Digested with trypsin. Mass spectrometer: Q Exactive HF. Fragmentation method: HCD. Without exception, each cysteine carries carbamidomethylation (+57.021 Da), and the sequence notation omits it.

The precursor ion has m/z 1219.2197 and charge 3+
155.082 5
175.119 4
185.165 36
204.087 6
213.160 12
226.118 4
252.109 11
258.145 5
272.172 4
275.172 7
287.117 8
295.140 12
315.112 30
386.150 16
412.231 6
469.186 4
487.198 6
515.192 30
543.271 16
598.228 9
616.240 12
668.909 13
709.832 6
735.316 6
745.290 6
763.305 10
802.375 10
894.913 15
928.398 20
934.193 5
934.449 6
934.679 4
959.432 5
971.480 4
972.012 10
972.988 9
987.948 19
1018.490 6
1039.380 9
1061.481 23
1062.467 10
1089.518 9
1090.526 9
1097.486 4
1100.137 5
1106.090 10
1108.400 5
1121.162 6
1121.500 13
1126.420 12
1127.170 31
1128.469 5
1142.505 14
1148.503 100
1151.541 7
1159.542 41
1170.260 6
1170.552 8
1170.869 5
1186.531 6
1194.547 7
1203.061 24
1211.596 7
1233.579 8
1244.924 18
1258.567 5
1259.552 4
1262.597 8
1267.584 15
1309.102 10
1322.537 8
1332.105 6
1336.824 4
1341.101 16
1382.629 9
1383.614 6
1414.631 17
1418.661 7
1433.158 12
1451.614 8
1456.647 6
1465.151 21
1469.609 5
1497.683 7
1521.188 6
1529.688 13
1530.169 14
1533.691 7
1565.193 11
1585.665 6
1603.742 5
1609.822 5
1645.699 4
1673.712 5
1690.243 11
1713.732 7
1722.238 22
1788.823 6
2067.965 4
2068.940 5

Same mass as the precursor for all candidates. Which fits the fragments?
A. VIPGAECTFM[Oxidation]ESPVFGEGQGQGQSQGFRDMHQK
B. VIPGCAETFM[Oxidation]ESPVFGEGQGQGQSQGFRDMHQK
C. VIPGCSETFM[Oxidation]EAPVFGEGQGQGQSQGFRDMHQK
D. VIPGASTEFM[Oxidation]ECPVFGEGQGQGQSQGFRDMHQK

B
Matches among the b and y ions: 23 for A, 25 for B, 19 for C and 18 for D.

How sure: 99%
Fragment matches: 185.165 [a2], 213.160 [b2], 258.145 [y2-NH3], 275.172 [y2], 315.112 [PGC internal], 386.150 [PGCA internal], 412.231 [y3], 515.192 [PGCAE internal], 543.271 [y4], 616.240 [PGCAET internal], 709.832 [y12++], 802.375 [y14++], 894.913 [y16++], 959.432 [y17++], 987.948 [y18++], 1018.490 [y8], 1061.481 [y19++], 1148.503 [y31+++], 1159.542 [y21++], 1194.547 [y22-NH3++], 1203.061 [y22++], 1233.579 [y10], 1258.567 [y23-H2O++], 1267.584 [y23++], 1309.102 [y24-CH4SO++], 1341.101 [y24++], 1382.629 [y25-CH4SO++], 1414.631 [y25++], 1418.661 [y12], 1433.158 [y26-CH4SO++], 1456.647 [y26-NH3++], 1465.151 [y26++], 1497.683 [y27-CH4SO++], 1529.688 [y27++], 1565.193 [y28++], 1603.742 [y14], 1673.712 [y30++], 1690.243 [y31-CH4SO++], 1713.732 [y31-NH3++], 1722.238 [y31++], 1788.823 [y16]